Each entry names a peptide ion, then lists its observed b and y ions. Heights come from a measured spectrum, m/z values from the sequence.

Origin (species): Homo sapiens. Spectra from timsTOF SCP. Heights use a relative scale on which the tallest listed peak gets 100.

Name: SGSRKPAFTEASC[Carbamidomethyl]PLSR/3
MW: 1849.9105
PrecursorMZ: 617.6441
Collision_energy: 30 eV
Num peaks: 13
316.6629 65 y5²⁺
416.2272 57 b8²⁺
466.7511 100 b9²⁺
472.2878 69 y4
531.2723 81 b10²⁺
566.7909 92 b11²⁺
632.3185 92 y5
719.3505 52 y6
790.3876 76 y7
831.4471 9 b8
919.4302 44 y8
1020.4778 62 y9
1061.5375 46 b10

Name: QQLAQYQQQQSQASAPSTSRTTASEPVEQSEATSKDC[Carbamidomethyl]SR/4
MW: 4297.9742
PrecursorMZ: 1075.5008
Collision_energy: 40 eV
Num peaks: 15
257.1244 64 b2
370.2085 53 b3
422.1816 59 y3
427.1953 10 y7²⁺
441.2456 71 b4
537.2086 84 y4
569.3042 59 b5
634.7804 65 y11²⁺
732.3675 84 b6
752.3356 56 y6
797.3623 92 y14²⁺
853.3832 56 y7
860.4261 45 b7
924.4203 100 y8
1140.4950 28 y10

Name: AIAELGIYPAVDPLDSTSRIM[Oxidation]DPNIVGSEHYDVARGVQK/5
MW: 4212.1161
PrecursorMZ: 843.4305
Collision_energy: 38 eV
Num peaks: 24
256.1656 41 b3
275.1714 43 y2
385.2082 100 b4
431.2613 52 y4
498.2922 40 b5
518.2827 51 y9²⁺
555.3137 29 b6
586.8122 64 y10²⁺
651.3335 17 y11²⁺
658.3995 20 y6
668.3978 65 b7
694.8495 51 y12²⁺
723.3602 47 y13²⁺
757.4679 35 y7
831.4611 22 b8
872.4948 37 y8
928.5139 31 b9
934.9843 46 y17²⁺
985.5151 17 b19²⁺
999.5510 29 b10
1035.5582 17 y9
1115.5748 25 b21²⁺
1172.6171 14 y10
1213.6464 46 b12

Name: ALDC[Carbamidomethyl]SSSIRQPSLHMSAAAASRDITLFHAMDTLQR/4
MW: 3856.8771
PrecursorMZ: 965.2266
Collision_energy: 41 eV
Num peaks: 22
382.1920 18 y6²⁺
460.1860 34 b4
517.3093 23 y4
559.7666 67 b10²⁺
608.2930 19 b11²⁺
616.3162 100 y10²⁺
632.3362 46 y5
651.8090 59 b12²⁺
666.8401 68 y11²⁺
763.3767 37 y6
776.8805 88 b14²⁺
834.4138 49 y7
842.4007 70 b15²⁺
885.9167 61 b16²⁺
902.4622 8 y15²⁺
921.4353 42 b17²⁺
956.9539 45 b18²⁺
971.4727 29 y8
973.4993 59 y17²⁺
1009.0178 27 y18²⁺
1044.5364 70 y19²⁺
1118.5411 8 y9

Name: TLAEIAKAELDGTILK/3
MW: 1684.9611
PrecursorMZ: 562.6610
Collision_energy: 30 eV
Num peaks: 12
215.1390 88 b2
260.1969 55 y2
286.1761 12 b3
373.2809 78 y3
474.3286 39 y4
531.3501 96 y5
544.3215 83 y10²⁺
636.3821 64 y12²⁺
646.3770 100 y6
700.9034 56 y13²⁺
736.4219 21 y14²⁺
959.5408 11 y9

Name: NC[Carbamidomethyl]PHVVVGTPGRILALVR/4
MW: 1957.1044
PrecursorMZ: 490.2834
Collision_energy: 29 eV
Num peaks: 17
274.1874 44 y2
275.0808 55 b2
372.1336 50 b3
387.2714 57 y3
449.3033 83 y8²⁺
458.3085 23 y4
497.8297 47 y9²⁺
509.1925 81 b4
548.3535 56 y10²⁺
571.3926 8 y5
576.8642 69 y11²⁺
608.2609 39 b5
626.3984 60 y12²⁺
675.9326 100 y13²⁺
684.4767 48 y6
694.3668 85 b13²⁺
725.4669 68 y14²⁺